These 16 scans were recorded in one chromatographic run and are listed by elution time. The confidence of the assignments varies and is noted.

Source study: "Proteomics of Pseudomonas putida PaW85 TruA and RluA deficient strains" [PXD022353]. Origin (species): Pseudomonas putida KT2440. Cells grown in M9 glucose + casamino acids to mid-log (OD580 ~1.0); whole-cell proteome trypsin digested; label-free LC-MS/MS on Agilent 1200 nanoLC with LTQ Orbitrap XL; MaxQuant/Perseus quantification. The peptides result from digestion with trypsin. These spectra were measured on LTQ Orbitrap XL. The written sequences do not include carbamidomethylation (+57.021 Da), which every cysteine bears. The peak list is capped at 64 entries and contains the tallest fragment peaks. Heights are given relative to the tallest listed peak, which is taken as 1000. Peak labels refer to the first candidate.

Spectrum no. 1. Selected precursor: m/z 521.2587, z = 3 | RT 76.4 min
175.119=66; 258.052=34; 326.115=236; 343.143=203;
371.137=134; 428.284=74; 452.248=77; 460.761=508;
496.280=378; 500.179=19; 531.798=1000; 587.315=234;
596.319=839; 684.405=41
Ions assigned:
- 175.12: y1
- 258.05: b2
- 343.14: a3
- 371.14: b3
- 452.25: y8-NH3++
- 460.76: y8++
- 496.28: y9++
- 500.18: b4
- 531.80: y10++
- 587.32: y11-H2O++
- 596.32: y11++
Peptide call: CN[-17.0265]IEAAPGIHGQRR - weak

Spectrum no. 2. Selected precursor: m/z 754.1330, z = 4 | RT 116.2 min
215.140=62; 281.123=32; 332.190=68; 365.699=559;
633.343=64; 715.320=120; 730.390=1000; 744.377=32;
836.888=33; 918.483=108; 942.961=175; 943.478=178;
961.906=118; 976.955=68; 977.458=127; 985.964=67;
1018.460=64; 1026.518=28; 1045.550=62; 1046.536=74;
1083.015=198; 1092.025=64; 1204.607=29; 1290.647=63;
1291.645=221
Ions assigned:
- 332.19: y3
- 365.70: y7++
- 633.34: y6
- 730.39: y7
- 942.96: b17++
- 1083.02: b21-H2O++
- 1092.03: b21++
- 1290.65: b12
- 1291.65: b12 13C
Peptide call: LVPKGDSTEVTYQVHTEPGGSVPAMVANK at M+2 - weak

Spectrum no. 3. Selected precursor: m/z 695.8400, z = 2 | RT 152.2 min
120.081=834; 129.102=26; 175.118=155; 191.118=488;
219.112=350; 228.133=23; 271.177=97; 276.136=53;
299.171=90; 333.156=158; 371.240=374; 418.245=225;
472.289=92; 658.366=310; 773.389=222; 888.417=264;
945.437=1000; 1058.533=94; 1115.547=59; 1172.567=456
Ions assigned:
- 120.08: imm(F)
- 175.12: y1
- 191.12: a2
- 219.11: b2
- 228.13: internal GGL
- 276.14: b3
- 299.17: internal AGGL
- 333.16: b4
- 371.24: y3
- 472.29: y4
- 658.37: y5
- 773.39: y6
- 888.42: y7
- 945.44: y8
- 1058.53: y9
- 1115.55: y10
- 1172.57: y11
Peptide call: FAGGLGN[+0.9840]DWTPVR - very strong

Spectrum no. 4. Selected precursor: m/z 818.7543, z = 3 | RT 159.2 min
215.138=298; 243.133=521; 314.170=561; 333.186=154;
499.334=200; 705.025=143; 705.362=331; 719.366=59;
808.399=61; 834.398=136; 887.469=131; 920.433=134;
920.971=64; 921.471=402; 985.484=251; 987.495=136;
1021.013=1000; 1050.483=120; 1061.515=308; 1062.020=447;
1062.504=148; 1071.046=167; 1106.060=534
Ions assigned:
- 215.14: a2
- 243.13: b2
- 314.17: b3
- 333.19: y3
- 719.37: y7
- 834.40: y8
- 920.97: y17++
- 921.47: y17++ 13C
- 985.48: y18++
- 1021.01: y19++
- 1050.48: y10
- 1062.02: y20-NH3++
- 1106.06: y21++
Peptide call: LEAVAEIRPPEVVSEDISADGTR at M+1 - strong

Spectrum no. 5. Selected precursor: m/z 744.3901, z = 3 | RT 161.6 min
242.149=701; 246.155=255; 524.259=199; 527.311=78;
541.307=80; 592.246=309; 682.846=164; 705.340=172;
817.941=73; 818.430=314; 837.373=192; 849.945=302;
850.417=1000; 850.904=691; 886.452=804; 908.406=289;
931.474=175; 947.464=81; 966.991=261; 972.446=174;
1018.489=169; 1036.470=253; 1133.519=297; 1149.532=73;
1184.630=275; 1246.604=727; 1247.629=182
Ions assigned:
- 246.16: y2
- 541.31: b9++
- 837.37: y7
- 908.41: y8
- 1036.47: y9
Peptide call: IRQKNEQAIIQAAEDEFAR at M+1 - strong; GAGLAYPIRDGIPVM[+15.9949]LESEAR - very weak
More than one peptide fits the precursor and some of the fragments.

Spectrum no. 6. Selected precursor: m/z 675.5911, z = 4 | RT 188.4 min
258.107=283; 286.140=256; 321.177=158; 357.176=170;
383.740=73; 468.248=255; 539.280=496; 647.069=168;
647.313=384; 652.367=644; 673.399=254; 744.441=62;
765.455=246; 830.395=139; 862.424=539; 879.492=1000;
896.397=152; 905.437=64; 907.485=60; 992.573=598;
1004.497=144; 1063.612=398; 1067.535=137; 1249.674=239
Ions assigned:
- 647.07: y23++++
- 862.42: b7
- 1067.54: y10
Peptide call: LMREQGFLTIAQDQQSSAVYGMPK at M+1 - very weak

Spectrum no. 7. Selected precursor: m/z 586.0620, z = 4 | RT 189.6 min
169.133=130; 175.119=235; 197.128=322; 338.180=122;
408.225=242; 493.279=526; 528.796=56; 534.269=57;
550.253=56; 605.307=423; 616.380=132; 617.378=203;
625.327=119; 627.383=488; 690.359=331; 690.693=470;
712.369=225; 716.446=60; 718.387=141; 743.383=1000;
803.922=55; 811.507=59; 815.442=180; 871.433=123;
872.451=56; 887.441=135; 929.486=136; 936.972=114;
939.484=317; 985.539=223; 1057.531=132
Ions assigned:
- 175.12: y1
- 690.36: y17+++
- 690.69: y17+++ 13C
- 743.38: y6
- 871.43: y7
- 887.44: y14++
- 936.97: y15++
- 1057.53: y8
Peptide call: TGLPVVHIDTIHWQPGWVER at M+1 - strong

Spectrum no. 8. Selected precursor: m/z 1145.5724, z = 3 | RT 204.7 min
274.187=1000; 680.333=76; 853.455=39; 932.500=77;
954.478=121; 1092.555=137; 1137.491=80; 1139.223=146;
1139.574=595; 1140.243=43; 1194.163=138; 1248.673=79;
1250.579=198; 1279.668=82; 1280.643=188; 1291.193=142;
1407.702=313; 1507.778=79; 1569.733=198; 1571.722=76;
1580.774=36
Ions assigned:
- 274.19: y2
- 680.33: y5
- 932.50: y15++
- 1139.22: parent-NH3+++
- 1250.58: b12
- 1279.67: y10
- 1407.70: y11
- 1569.73: b15
Peptide call: LGSLDDEHAQAISMTPFIVQTEIQKQYDVR at M+2 - very weak; LGSLDDEHAQAISMTPFIVQTEIQ[+0.9840]KQYDVR at M+1 - very weak; LGSLDDEHAQAISMTPFIVQ[+0.9840]TEIQKQYDVR at M+1 - very weak
Either deamidation, or the instrument picked a heavier isotope.

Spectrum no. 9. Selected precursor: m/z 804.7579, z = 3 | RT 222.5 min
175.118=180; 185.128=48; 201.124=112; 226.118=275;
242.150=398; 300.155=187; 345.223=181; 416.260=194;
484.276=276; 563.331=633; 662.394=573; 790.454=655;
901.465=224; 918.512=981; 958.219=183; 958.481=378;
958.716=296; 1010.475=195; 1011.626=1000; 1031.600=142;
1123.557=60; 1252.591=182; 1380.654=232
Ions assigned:
- 175.12: y1
- 226.12: b3-H2O
- 242.15: internal QI
- 300.16: internal IGE
- 345.22: y3
- 416.26: y4
- 484.28: internal LEQI
- 563.33: y5
- 662.39: y6
- 790.45: y7
- 918.51: y8
- 1010.48: b10
- 1031.60: y9
- 1123.56: b11
- 1252.59: b12
- 1380.65: b13
Peptide call: ATAVACHIGELEQIQQVFAGIR at M+1 - very strong

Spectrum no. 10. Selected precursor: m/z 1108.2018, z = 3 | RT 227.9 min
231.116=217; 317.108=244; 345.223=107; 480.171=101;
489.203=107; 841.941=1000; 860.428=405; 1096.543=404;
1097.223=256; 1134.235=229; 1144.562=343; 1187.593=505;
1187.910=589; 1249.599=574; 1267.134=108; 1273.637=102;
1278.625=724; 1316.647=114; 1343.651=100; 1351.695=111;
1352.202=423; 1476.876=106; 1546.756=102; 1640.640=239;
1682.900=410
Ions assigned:
- 231.12: b2
- 489.20: b4
- 860.43: y8
- 1144.56: y11
- 1267.13: y24++
- 1273.64: y12
- 1343.65: y26-NH3++
- 1352.20: y26++
- 1546.76: y29++
Peptide call: MVEEMGLELITHVNPEGVAQ[+0.9840]GINPFTHGSSK - very weak; MVEEMGLELITHVN[+0.9840]PEGVAQGINPFTHGSSK - very weak
The peaks do not settle the modification site.

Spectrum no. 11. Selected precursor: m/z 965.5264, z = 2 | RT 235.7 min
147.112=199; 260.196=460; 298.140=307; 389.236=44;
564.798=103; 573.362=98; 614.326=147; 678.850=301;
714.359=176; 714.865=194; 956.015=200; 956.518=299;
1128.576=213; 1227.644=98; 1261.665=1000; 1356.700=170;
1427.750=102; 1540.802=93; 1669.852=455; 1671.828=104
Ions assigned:
- 147.11: y1
- 260.20: y2
- 389.24: y3
- 564.80: b10++
- 573.36: y5
- 614.33: b11++
- 678.85: b12++
- 714.36: b13++
- 714.87: b13++ 13C
- 956.02: parent-H2O++
- 956.52: parent-NH3++
- 1128.58: b10
- 1227.64: b11
- 1356.70: b12
- 1427.75: b13
- 1540.80: b14
- 1669.85: b15
Peptide call: ERITGCIQAVVEALELK at M+1 - weak; DRITACIQAVVEALELK at M+1 - very weak
More than one peptide fits the precursor and some of the fragments.

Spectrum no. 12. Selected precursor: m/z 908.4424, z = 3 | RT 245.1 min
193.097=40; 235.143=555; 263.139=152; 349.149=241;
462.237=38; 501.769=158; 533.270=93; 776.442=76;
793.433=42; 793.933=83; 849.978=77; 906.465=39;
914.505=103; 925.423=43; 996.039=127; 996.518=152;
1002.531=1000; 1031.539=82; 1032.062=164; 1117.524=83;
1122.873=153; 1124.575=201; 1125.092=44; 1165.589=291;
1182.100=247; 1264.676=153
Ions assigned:
- 193.10: a2
- 235.14: internal VY-CO
- 263.14: internal VY
- 349.15: b3
- 462.24: b4
- 501.77: y10++
- 533.27: b5
- 776.44: y8
- 906.47: b8
- 1002.53: y10
- 1165.59: y11
- 1264.68: y12
Peptide call: GYQIAPYICYEVVYPEFAAGLAAR at M+2 - strong

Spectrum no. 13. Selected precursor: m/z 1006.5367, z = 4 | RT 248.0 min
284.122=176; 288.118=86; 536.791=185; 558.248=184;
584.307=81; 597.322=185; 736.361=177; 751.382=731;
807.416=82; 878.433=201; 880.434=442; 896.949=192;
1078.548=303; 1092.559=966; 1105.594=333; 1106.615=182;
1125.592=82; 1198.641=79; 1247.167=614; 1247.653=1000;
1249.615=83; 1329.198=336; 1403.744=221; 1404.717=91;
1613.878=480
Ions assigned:
- 284.12: internal PGE
- 288.12: b3
- 558.25: b7
- 597.32: internal PGVTLE
- 751.38: y7
- 878.43: b10-H2O
- 1078.55: b12-H2O
- 1092.56: y10
- 1105.59: y21++
- 1198.64: y23++
- 1247.17: y24++
- 1403.74: y13
- 1613.88: y15
Peptide call: SEAAGAAPQLSLAVVYPGEPGVTLEPLPTLPLMPEVGHGR at M+2 - weak

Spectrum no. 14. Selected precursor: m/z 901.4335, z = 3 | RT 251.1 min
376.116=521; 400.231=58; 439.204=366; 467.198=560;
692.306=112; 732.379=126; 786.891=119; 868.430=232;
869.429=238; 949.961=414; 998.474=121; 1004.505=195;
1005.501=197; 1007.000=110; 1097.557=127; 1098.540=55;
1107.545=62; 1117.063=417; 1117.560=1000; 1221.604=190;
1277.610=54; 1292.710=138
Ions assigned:
- 376.12: b3
- 400.23: y4
- 732.38: y8
- 786.89: y15++
- 868.43: y16++
- 869.43: y9
- 949.96: y17++
- 998.47: y10
- 1097.56: y11
- 1098.54: y20-NH3++
Peptide call: MEDLNSLYYFTQVVEHGGFAPAGR at M+1 - moderate; MEDLN[+0.9840]SLYYFTQVVEHGGFAPAGR - very weak
Either deamidation, or the instrument picked a heavier isotope.

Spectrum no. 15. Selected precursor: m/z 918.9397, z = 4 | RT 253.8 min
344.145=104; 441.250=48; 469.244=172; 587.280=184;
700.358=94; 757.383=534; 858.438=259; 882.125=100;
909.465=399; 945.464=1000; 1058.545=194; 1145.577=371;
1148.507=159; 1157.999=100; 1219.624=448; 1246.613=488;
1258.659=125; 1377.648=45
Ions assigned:
- 344.15: b3
- 587.28: y4
- 700.36: y5
- 757.38: y6
- 858.44: y7
- 945.46: y8
- 1058.55: y9
- 1145.58: y10
- 1158.00: b20++
- 1258.66: y11
Peptide call: VEDFWN[+0.9840]QYYFGANHVLGDSAVLSLSTGLNYYK at M+1 - very weak; VEDFWNQYYFGAN[+0.9840]HVLGDSAVLSLSTGLNYYK at M+1 - very weak; VEDFWNQ[+0.9840]YYFGANHVLGDSAVLSLSTGLNYYK at M+1 - very weak; VEDFWNQYYFGANHVLGDSAVLSLSTGLNYYK at M+2 - very weak
Either deamidation, or the instrument picked a heavier isotope.

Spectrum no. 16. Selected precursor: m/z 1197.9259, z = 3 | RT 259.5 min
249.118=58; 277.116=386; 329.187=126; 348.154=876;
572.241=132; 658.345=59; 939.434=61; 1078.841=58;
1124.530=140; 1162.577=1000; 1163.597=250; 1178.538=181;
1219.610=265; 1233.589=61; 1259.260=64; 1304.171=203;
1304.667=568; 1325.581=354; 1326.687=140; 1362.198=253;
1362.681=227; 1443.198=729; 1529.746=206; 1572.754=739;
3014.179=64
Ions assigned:
- 249.12: a2
- 277.12: b2
- 348.15: b3
- 1162.58: y21++
- 1304.17: y24++
- 1304.67: y24++ 13C
- 1443.20: y26++
- 1529.75: b29++
- 1572.75: y29++
Peptide call: FEAVSTAYDGIIPALLTDKFDMIGSGMTLTQER at M+1 - weak